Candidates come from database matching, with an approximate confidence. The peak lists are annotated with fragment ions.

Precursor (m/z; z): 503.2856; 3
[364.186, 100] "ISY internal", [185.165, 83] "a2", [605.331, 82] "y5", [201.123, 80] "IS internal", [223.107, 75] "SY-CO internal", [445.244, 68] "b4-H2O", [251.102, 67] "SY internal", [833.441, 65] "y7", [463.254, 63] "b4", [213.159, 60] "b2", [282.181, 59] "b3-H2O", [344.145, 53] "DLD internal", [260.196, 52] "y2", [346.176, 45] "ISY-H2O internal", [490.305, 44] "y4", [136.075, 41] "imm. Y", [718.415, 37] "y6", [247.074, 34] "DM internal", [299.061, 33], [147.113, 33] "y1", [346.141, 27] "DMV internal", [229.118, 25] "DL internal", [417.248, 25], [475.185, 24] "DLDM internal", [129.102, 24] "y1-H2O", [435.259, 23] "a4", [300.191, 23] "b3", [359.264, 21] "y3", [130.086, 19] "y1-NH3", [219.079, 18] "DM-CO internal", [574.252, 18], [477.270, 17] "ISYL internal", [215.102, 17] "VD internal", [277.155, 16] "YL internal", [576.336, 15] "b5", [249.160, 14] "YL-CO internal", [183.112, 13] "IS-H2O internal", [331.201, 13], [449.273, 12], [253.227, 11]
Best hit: VISYLVDLDMVLK
Certainty: 0.99
PTMs: none
Theoretical neutral mass: 1506.8368 Da
Explained intensity: 93%
Bond coverage: 11 of 12
Protein match: Aldehyde dehydrogenase, mitochondrial (ALDH2, P05091)
Residues: 132-144
Measured neutral mass: 1506.835 Da

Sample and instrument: Sample origin: Homo sapiens. For these spectra the fragmentation method was HCD.